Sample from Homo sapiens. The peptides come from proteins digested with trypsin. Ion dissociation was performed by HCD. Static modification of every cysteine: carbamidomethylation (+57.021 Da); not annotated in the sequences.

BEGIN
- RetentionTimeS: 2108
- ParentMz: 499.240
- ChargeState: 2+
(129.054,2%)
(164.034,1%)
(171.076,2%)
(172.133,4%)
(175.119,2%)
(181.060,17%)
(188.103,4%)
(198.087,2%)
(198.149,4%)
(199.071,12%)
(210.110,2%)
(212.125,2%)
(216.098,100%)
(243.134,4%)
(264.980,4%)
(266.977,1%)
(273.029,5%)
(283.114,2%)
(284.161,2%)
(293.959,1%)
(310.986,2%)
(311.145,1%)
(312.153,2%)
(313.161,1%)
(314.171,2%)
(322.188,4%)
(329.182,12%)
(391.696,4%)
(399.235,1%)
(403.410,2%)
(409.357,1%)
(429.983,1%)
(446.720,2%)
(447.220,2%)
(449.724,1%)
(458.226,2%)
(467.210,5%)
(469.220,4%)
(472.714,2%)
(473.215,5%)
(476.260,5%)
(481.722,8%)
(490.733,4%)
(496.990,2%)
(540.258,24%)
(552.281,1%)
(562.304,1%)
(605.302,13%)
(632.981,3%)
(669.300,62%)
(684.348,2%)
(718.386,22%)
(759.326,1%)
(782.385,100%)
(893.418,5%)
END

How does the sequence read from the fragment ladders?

The 2+ precursor at m/z 499.240 corresponds to a neutral mass of 996.465 Da.

Beginning at water plus a proton (19.018), read the y ions from the C-terminus:
y1 175.119: +156.101 = R
y2 322.188: +147.069 = F
y3 469.220: +147.032 = M(+15.99)
y4 540.258: +71.038 = A
y5 669.300: +129.042 = E
y6 782.385: +113.085 = L/I
Last y -> MH+ (whole peptide): 215.09 = a gap that may be N + T, or Q + S (this step gives no order)

For the b series, read from the N-terminus and start from a proton (1.007):
b2 216.098: +215.091 = a gap that may be N + T, or Q + S (this step gives no order)
b3 329.182: +113.084 = L/I
b4 458.226: +129.044 = E

The steps fix <gap 215.091>LEAM(ox)FR, where a mass stands for residues that they leave open. I and L are not distinguished.

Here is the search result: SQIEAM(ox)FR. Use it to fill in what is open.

215.091: SQ, 215.091 by calculation
Calculated mass 996.470 Da; observed 996.465 Da.

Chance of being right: 99%
Fragment annotation: y1 at 175.119, a2 at 188.103, b2-H2O at 198.087, b2-NH3 at 199.071, b2 at 216.098, int. IE at 243.134, b3-NH3 at 312.153, int. IEA at 314.171, y2 at 322.188, b3 at 329.182, y6^2 at 391.696, y7-H2O^2 at 446.720, b4 at 458.226, y3 at 469.220, y4-CH4SO at 476.260, p-NH3^2 at 490.733, y4 at 540.258, y5-CH4SO at 605.302, y5 at 669.300, y6-CH4SO at 718.386, y6 at 782.385, y7-NH3 at 893.418